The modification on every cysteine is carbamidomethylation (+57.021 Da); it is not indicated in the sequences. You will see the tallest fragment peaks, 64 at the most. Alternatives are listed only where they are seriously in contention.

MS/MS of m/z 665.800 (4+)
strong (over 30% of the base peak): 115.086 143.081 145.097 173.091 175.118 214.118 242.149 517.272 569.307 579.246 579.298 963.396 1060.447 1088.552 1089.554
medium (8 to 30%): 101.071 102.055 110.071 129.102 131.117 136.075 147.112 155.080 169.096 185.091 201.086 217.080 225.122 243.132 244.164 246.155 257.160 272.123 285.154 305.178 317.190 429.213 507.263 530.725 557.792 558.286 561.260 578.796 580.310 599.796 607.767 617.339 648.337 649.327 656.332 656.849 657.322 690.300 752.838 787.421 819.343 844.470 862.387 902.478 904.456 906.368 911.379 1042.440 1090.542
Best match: AAAAGLGHPASPGGSEDGPPGSEEEDAAR
Confidence: 99%
Next best: n/a
PTMs: none
Chemical formula: C108H166N34O45
Calculated mass: 2659.1746 Da
Share of listed intensity explained: 45%
Protein match: AT-rich interactive domain-containing protein 3A (ARID3A, Q99856)
Position in protein: 67-95
Species: Homo sapiens
Measured neutral mass: 2659.171 Da
Stretches of unproven order: G5-S11, P12-G14, S15-D17, E25-D26
Fragment assignments:
immonium E: 102.055
immonium H: 110.071
a2: 115.086
b2: 143.081
y1: 175.118
b3: 214.118
internal-AGL: 242.149
y2: 246.155
a4: 257.160
y5-H2O++: 272.123
b4: 285.154
y3: 317.190
y10++: 530.725
b14++: 558.286
y5: 561.260
y11++: 579.246
y12++: 607.767
b16-H2O++: 657.322
y6: 690.300
y7: 819.343
b11: 904.456
y8: 906.368
y9: 963.396
y10-H2O: 1042.440
y10: 1060.447

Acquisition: The biological source of the sample is Homo sapiens. Recorded for this sample: material: colorectal tissue, microdissected cells (FFPE); clinical group: cancer. The digest was prepared with trypsin. Note that fragmentation was by HCD.